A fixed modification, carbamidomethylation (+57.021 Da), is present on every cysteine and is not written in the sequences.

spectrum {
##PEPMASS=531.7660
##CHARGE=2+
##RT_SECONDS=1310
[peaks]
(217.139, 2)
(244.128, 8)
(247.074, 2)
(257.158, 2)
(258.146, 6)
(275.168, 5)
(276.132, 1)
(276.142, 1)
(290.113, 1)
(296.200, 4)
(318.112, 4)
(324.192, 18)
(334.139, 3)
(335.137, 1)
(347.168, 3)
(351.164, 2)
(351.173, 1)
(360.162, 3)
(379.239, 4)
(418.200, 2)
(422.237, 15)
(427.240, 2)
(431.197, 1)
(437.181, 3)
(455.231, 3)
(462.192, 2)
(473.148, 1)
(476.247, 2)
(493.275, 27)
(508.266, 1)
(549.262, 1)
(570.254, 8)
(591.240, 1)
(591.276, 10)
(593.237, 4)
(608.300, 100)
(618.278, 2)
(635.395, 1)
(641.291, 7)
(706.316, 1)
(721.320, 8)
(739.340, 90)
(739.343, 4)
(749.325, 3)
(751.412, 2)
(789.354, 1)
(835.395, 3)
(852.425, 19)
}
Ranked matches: {"[Gln->pyro-Glu]-QVLMDAFQK": "confident"}
Mods: cyclisation to pyroglutamate on the N-terminus
Formula: C48H75N11O14S
Theoretical neutral mass: 1061.5216 Da
Intensity explained: 64%
Bonds covered: 7 of 8
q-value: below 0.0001
Source protein: Uncharacterized protein (Amuc_1473, B2UL22)
Location: 249-257
Protein's organism: Akkermansia muciniphila
Residues whose order the peaks leave open: Q8-K9
Marked peaks: internal-MD 247.074, y2-H2O 257.158, y2-NH3 258.146, y2 275.168, internal-FQ 276.132, a3 296.200, internal-MDA 318.112, b3 324.192, internal-DAF 334.139, internal-AFQ 347.168, y7-NH3^2 418.200, y3 422.237, b4 455.231, y8^2 476.247, y4 493.275, b5 570.254, y5-NH3 591.276, y5 608.300, b6 641.291, y6-H2O 721.320, y6 739.343, y7-NH3 835.395, y7 852.425

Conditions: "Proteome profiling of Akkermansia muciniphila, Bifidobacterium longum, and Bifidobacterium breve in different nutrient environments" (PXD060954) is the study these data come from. Sampled organism(s): Akkermansia muciniphila ATCC BAA-835. Sample conditions: strain: ATCC BAA-835; treatment: monoculture; medium: BHI base medium; material: cell pellet; time: 24 h. Peptides were generated by digestion with trypsin. The instrument used was timsTOF Pro.